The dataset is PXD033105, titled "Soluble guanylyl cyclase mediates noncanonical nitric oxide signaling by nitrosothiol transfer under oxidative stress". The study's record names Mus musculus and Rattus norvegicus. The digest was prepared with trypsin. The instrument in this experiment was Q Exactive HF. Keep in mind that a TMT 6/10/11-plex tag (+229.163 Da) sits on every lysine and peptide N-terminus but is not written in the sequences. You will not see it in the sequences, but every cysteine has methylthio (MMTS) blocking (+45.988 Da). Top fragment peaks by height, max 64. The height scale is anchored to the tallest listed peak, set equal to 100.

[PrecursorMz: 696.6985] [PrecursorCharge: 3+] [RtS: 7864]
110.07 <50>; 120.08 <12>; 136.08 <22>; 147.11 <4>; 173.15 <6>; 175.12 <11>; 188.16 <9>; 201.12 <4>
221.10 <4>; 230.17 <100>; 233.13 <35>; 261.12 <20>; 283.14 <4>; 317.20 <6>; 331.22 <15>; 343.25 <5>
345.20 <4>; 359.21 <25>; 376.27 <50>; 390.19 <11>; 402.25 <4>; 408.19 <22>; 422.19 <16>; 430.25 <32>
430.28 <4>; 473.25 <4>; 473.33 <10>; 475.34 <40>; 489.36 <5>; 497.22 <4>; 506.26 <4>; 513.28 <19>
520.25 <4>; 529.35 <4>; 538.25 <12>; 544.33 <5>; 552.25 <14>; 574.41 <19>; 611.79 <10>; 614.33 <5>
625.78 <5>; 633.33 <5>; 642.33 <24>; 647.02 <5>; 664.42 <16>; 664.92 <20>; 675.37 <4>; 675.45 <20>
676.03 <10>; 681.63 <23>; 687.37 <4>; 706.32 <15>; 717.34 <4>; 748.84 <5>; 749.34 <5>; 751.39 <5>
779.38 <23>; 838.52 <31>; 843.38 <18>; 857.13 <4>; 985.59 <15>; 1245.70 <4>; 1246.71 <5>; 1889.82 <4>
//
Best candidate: EAM(ox)EHPYFYTVVK (secure, 99%)
Modifications: oxidation on M3
Elemental formula: C92[13C]8H148N18[15N]2O26S
Precursor mass error: -3.2 ppm
Share of listed intensity explained: 72%
Bonds covered: 10 of 12
Precursor neutral mass: 2087.074 Da
Ion assignments: 376.27 = y1, 475.34 = y2, 574.41 = y3, 675.45 = y4, 838.52 = y5, 985.59 = y6, 1245.70 = y8, 359.21 = b1, 430.25 = b2, 706.32 = b4, 843.38 = b5, 422.19 = b5 2+, 552.25 = b7 2+, 625.78 = b8 2+, 513.28 = b3-CH4SO, 642.33 = b4-CH4SO, 779.38 = b5-CH4SO, 748.84 = b10-H2O 2+, 331.22 = a1, 402.25 = a2, 675.37 = precursor-CH4SO 3+, 201.12 = int TV, 233.13 = int PY-CO, 261.12 = int PY, 110.07 = imm H, 120.08 = imm F, 136.08 = imm Y, 230.17 = whole tag, 749.34 = b10-H2O 2+ isotope, 1246.71 = y8 isotope